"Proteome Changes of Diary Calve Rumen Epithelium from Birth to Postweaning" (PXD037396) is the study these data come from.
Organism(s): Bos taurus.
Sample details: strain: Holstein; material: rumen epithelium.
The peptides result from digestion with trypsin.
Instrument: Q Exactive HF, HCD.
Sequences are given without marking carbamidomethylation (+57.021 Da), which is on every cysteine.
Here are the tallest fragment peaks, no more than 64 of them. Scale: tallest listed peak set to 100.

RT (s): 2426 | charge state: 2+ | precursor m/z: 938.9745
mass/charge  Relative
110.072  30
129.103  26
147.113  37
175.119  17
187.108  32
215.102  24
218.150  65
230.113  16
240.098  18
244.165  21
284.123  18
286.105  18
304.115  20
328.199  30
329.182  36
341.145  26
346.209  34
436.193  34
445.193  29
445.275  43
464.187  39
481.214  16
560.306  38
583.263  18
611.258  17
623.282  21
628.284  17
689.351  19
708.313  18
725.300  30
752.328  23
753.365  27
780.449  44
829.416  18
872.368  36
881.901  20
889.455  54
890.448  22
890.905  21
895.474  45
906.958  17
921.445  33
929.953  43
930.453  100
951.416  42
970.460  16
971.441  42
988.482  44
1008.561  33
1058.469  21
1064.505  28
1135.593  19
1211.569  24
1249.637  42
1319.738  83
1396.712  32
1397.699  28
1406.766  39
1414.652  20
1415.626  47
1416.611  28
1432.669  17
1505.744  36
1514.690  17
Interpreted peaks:
147.113 → y_1 +K
218.150 → y_2 +A
346.209 → y_3 +Q
445.275 → y_4 +V
560.306 → y_5 +D
689.351 → y_6 +E
889.455 → y_8 +SL
1135.593 → y_10 +FV
1249.637 → y_11 +N
1396.712 → y_12 +F
230.113 → b_2 +QT
481.214 → b_4 +NH
628.284 → b_5 +F
988.482 → b_8 +NFV
1432.669 → b_12
129.103 → y_1-H2O
328.199 → y_3-H2O
329.182 → y_3-NH3
464.187 → b_4-NH3
611.258 → b_5-NH3
725.300 → b_6-NH3
872.368 → b_7-NH3
970.460 → b_8-H2O
971.441 → b_8-NH3
1058.469 → b_9-NH3
1414.652 → b_12-H2O
1415.626 → b_12-NH3
708.313 → b_12-NH3 2+
1514.690 → b_13-NH3
929.953 → parent-H2O 2+
930.453 → parent-NH3 2+
187.108 → internal VS
215.102 → internal DV
445.193 → internal SLED
110.072 → imm H
Likeliest peptide: QTNHFNFVSLEDVQAK, probability 90%
Mods: none | Theoretical neutral mass: 1875.9115 Da | Explained intensity: 58% | Bond coverage: 11 of 15 | Precursor neutral mass: 1875.934 Da | Order not shown by the fragments: Q1-T2, N3-H4, F7-V8, S9-L10
Probably co-isolated: TSDFNTFLAQEGCTTGK (2+), giving b_3 304.115, y_6 623.282, y_7 752.328, y_9 951.416, y_10 1064.505, y_11 1211.569